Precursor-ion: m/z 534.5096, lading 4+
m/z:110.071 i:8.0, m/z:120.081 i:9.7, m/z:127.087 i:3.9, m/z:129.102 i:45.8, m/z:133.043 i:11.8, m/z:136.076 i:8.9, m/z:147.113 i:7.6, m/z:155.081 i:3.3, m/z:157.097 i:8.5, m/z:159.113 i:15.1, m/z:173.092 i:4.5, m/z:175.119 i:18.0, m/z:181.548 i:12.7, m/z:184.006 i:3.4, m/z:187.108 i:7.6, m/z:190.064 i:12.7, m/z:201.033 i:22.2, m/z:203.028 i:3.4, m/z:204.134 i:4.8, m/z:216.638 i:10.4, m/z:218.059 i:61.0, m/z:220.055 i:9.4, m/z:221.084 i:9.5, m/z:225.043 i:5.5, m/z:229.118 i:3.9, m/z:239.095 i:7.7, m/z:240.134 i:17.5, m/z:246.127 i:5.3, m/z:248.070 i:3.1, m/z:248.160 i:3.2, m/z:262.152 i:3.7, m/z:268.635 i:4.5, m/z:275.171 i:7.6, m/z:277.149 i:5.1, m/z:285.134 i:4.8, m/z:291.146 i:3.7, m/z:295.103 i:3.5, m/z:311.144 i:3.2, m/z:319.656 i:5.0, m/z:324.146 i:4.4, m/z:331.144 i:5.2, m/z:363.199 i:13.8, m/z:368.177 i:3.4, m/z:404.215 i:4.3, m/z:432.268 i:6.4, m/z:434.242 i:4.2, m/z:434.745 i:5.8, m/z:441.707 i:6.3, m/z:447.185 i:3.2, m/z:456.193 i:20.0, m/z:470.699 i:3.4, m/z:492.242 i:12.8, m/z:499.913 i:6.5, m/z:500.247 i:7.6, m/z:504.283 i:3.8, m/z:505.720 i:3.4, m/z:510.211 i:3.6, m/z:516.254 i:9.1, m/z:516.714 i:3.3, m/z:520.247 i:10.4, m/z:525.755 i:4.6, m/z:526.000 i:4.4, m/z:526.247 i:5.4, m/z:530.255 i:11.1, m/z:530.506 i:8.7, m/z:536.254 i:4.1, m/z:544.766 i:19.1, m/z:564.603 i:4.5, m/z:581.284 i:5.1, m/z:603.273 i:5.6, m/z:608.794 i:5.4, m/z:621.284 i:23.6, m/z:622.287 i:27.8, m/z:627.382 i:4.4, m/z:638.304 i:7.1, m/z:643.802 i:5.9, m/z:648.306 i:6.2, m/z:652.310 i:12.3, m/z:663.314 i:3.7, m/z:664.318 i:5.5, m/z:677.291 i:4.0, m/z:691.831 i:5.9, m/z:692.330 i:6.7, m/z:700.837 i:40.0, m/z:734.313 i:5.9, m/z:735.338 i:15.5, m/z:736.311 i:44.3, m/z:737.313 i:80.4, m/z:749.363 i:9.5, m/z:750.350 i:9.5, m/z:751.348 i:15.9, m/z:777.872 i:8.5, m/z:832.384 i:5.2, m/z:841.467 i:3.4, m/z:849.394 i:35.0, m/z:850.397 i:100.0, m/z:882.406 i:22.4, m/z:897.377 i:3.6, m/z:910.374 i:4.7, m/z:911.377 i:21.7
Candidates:
1) KEWHGPPSQGPSYHDTRR (prob. 0.99)
Matched intensity: 23% | Cleavages seen: 10 of 17 | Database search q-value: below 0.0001 | Protein: SAFB-like transcription modulator (SLTM, Q9NWH9) | Location: 966-983 | Taxon: Homo sapiens | Measured neutral mass: 2134.009 Da
Matched peaks:
- 175.12: y1+
- 432.27: y3+
- 216.64: y3++
- 516.25: y8++
- 544.77: y9++
- 608.79: y10++
- 652.31: y11++
- 700.84: y12++
- 749.36: y13++
- 499.91: y13+++
- 777.87: y14++
- 564.60: y15+++
- 581.28: b4+
- 291.15: b4++
- 638.30: b5+
- 319.66: b5++
- 536.25: y9-NH3++
- 643.80: y11-NH3++
- 691.83: y12-H2O++
- 692.33: y12-NH3++
- 240.13: b2-H2O+
- 621.28: b5-NH3+
- 311.14: b5-NH3++
- 510.21: internal EWHG
- 110.07: imm. H
- 136.08: imm. Y
- 500.25: y13+++ M+1
Looks chimeric with: GVC(cam)SC(cam)VEAGK (2+, m/z 533.74): y1+ 147.11, b2+ 157.10, y2+ 204.13, y3+ 275.17, y4+ 404.22, y6+ 663.31, y7+ 750.35, y8+ 910.37

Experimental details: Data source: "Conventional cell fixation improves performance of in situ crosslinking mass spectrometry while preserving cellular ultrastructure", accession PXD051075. The study covers Escherichia coli and Homo sapiens. Sample conditions: strain: A549; material: cells; treatment: no fixation; dose: 1 mM labeling reagent; time: 30 min labeling; medium: Ham's F-12K with 10% FBS. Proteolytic enzyme: trypsin. These are HCD spectra acquired on Orbitrap Eclipse.